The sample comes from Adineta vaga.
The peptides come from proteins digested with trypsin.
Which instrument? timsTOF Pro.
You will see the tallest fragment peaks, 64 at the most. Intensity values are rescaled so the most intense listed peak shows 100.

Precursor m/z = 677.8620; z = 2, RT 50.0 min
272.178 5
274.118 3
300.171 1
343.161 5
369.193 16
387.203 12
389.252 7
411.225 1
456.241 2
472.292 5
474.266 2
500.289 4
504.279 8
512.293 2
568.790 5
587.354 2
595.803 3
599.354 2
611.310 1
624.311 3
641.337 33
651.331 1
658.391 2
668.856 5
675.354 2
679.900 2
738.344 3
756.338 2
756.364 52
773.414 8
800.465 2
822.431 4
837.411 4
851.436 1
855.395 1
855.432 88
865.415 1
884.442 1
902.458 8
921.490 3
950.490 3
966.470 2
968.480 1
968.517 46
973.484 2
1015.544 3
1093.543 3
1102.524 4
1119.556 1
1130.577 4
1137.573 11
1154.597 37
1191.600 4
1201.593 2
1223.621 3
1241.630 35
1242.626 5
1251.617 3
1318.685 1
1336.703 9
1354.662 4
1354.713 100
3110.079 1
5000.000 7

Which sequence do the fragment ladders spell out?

Precursor m/z = 677.8620, charge = 2+, neutral mass = 1353.709 Da.

In the y series, reading runs from the C-terminus and begins at water plus a proton (19.018):
y? 389.252: +370.234 = unidentified residues
y? 504.279: +115.027 = D
y? 641.337: +137.058 = H
y? 756.364: +115.027 = D
y? 855.432: +99.068 = V
y? 968.517: +113.085 = L/I
y? 1154.597: +186.080 = W
y? 1241.630: +87.033 = S
Subtracting the last y ion from MH+: 113.09 = L/I

For the b series, read from the N-terminus and start from a proton (1.007):
b? 387.203: +386.196 = unidentified residues
b? 500.289: +113.086 = L/I
b? 599.354: +99.065 = V
b? 851.436: +252.082 = a gap that may be D + H (this step gives no order)
b? 966.470: +115.034 = D
Step from the last b ion to MH+ less water: 370.24 = unidentified residues

The steps fix LSWLVDHD{370.234}, where a mass stands for residues that they leave open. Each L may be isoleucine.

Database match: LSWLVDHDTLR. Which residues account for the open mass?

370.234 Da is TLR, whose residues add up to 370.233.
Its calculated mass is 1353.704 Da, and the precursor gives 1353.709.

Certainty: 99%
Labelled peaks: 272.18: internal WL-CO; 274.12: internal SW; 300.17: internal WL; 369.19: b3-H2O; 387.20: b3; 389.25: y3; 472.29: a4; 500.29: b4; 504.28: y4; 599.35: b5; 624.31: y5-NH3; 641.34: y5; 668.86: precursor-H2O++; 756.36: y6; 851.44: b7; 855.43: y7; 966.47: b8; 968.52: y8; 1137.57: y9-NH3; 1154.60: y9; 1223.62: y10-H2O; 1241.63: y10; 1242.63: y10 iso1; 1354.71: precursor